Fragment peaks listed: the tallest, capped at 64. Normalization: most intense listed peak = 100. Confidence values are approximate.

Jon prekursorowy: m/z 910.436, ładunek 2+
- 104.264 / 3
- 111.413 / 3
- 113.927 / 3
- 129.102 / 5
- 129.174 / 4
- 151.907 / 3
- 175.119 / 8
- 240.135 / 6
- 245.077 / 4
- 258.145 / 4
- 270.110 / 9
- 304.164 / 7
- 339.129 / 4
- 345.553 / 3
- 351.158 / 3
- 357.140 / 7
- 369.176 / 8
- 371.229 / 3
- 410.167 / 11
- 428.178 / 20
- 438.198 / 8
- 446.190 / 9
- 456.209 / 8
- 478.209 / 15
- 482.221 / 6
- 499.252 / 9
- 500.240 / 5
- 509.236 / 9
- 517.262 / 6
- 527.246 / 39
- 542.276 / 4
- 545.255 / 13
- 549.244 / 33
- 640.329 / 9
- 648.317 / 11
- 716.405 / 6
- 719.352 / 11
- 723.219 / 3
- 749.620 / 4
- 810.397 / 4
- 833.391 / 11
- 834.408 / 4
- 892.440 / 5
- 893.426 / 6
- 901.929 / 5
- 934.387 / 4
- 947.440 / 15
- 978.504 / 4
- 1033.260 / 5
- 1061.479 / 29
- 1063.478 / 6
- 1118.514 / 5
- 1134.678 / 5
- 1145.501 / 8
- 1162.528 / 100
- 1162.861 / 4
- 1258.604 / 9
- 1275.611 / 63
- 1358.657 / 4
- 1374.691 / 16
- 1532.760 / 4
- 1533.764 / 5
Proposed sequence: ASEGTVITNNNAVAC(pam)ER (0.90)
Modifications: propionamide on C15
Formula: C72H122N24O29S
Theoretical neutral mass: 1818.8530 Da
Matched intensity: 72%
Cleavages seen: 13 of 16
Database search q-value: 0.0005
Taxon: Akkermansia muciniphila
Measured neutral mass: 1818.857 Da
Residues the ladder does not order: A1-E3, G4-T5
Fragment assignments:
m/z 175.119: y1
m/z 240.135: internal-GTV-18
m/z 258.145: internal-GTV
m/z 270.110: b3-18
m/z 304.164: y2
m/z 371.229: internal-GTVI
m/z 428.178: b5-18
m/z 446.190: b5
m/z 478.209: y3
m/z 517.262: a6
m/z 527.246: b6-18
m/z 545.255: b6
m/z 549.244: y4
m/z 640.329: b7-18
m/z 648.317: y5
m/z 719.352: y6
m/z 833.391: y7
m/z 901.929: parent-17(2+)
m/z 947.440: y8
m/z 1061.479: y9
m/z 1145.501: y10-17
m/z 1162.528: y10
m/z 1258.604: y11-17
m/z 1275.611: y11
m/z 1374.691: y12
m/z 1532.760: y14
m/z 1533.764: y14 M+1

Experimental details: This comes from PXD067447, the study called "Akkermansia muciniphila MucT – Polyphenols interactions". Sampled organism(s): Akkermansia muciniphila ATCC BAA-835. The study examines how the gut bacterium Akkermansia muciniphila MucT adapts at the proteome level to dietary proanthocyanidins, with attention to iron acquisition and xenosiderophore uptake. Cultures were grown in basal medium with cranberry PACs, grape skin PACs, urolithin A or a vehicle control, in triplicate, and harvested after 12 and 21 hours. Conditions of this sample: strain: MucT (ATCC BAA-835); material: cells; medium: basal medium; treatment: vehicle control; time: 12 h. The digest was prepared with trypsin. MS instrument: Orbitrap Exploris 480 | fragmentation: HCD.